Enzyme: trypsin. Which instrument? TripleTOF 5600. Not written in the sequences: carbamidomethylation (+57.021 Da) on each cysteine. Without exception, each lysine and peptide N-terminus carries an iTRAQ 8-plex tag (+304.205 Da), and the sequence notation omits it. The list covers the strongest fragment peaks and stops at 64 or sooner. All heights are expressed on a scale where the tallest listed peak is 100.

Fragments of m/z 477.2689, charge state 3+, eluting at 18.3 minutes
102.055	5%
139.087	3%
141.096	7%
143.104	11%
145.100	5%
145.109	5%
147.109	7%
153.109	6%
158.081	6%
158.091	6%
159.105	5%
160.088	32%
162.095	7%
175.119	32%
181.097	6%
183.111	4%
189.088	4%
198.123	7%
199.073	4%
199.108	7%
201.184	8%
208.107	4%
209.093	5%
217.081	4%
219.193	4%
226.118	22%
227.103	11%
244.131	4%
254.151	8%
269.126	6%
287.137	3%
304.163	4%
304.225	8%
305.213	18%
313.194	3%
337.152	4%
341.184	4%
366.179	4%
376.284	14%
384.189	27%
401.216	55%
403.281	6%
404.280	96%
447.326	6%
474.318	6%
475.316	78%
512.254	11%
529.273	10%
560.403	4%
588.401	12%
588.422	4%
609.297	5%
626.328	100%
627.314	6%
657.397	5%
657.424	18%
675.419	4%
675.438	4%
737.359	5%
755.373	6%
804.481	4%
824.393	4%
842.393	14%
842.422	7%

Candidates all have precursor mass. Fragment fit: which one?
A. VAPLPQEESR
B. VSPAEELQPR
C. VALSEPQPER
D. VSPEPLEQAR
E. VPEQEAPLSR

Select C (VALSEPQPER).

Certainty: confident
Identified fragments: 175.119 = y1; 304.163 = y2; 401.216 = y3; 529.273 = y4; 626.328 = y5; 755.373 = y6; 842.393 = y7; 404.280 = b1; 475.316 = b2; 588.401 = b3; 675.438 = b4; 804.481 = b5; 158.091 = y1-NH3; 287.137 = y2-NH3; 384.189 = y3-NH3; 512.254 = y4-NH3; 609.297 = y5-NH3; 737.359 = y6-H2O; 824.393 = y7-H2O; 657.424 = b4-H2O; 376.284 = a1; 447.326 = a2; 560.403 = a3; 189.088 = SE-CO internal; 198.123 = PQ-CO internal; 199.073 = SE-H2O internal; 199.108 = EP-CO internal; 209.093 = EP-H2O internal; 217.081 = SE internal; 226.118 = PQ internal; 227.103 = EP internal; 102.055 = immonium E; 305.213 = cleaved tag